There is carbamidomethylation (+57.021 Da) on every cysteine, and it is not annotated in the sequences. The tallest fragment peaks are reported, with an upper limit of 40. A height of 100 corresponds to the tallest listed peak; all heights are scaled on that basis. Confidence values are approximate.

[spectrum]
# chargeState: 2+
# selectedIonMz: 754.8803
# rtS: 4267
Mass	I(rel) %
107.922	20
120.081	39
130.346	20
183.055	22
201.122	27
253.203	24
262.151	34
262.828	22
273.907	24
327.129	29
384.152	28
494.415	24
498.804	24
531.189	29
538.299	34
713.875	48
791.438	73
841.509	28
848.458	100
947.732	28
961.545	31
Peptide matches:
1. QSAGGM(ox)LGPGVYLSR, probability 90%
Formula: C64H105N19O21S | Theoretical neutral mass: 1507.7453 Da | Bonds covered: 5 of 14 | Stretches of unproven order: Q1-M6, P9-V11, Y12-L13, S14-R15
Annotated peaks:
848.458 y8
791.438 y7
538.299 y4
262.151 y2
961.545 y9
327.129 b4-NH3
531.189 b6-NH3
384.152 b5-NH3
201.122 int. LS

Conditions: The origin of the sample is Sparus aurata. Sample details: material: skin mucus; treatment: hypoxia. Digestion protease: trypsin. The spectra were recorded on Q Exactive.